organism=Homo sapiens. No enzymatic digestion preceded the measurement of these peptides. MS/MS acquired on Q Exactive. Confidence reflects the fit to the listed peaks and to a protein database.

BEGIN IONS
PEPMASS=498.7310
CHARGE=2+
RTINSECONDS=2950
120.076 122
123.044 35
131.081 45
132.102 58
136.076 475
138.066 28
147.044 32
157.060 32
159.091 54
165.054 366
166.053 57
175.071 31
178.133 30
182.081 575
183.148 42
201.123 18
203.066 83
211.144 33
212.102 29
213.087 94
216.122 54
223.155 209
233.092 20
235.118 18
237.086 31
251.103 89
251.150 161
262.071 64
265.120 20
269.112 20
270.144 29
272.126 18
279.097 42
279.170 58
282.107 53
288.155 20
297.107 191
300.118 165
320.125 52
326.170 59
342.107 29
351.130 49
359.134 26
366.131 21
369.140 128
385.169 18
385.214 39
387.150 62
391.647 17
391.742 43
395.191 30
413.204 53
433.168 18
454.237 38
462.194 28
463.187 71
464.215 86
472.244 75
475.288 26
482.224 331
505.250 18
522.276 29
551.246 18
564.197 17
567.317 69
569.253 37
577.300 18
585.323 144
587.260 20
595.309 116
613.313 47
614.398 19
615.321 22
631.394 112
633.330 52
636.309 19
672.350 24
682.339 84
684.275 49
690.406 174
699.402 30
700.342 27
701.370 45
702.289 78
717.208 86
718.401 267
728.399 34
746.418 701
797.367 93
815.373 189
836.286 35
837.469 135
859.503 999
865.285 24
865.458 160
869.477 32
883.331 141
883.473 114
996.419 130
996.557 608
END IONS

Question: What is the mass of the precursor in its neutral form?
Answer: 995.447 Da, found by subtracting 1.00728 from the m/z and multiplying the difference by 2.

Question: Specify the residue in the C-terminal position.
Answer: Tyrosine, i.e. Y.

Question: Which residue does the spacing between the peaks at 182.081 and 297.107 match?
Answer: Spacing 115.026 -> aspartate (D), residue mass 115.027.

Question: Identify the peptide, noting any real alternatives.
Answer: {"LPDSSISDY": 0.99}

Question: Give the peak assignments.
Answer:
m/z 182.081: y1
m/z 136.076: imm. Y
m/z 482.224: b5-H2O
m/z 297.107: y2
m/z 815.373: b8
m/z 300.118: PDS internal
m/z 585.323: a6
m/z 595.309: b6-H2O
m/z 797.367: b8-H2O
m/z 682.339: b7-H2O
m/z 387.150: PDSS internal
m/z 326.170: b3
m/z 282.107: PDS-H2O internal
m/z 413.204: b4
m/z 613.313: b6
m/z 279.097: y2-H2O
m/z 183.148: a2
m/z 211.144: b2
m/z 395.191: b4-H2O
m/z 270.144: SSI-H2O internal
m/z 700.342: b7
m/z 672.350: a7
m/z 366.131: y3-H2O
m/z 288.155: SSI internal

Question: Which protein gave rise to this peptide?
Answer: F-box/WD repeat-containing protein 8 (FBXW8, Q8N3Y1), residues 166 to 174.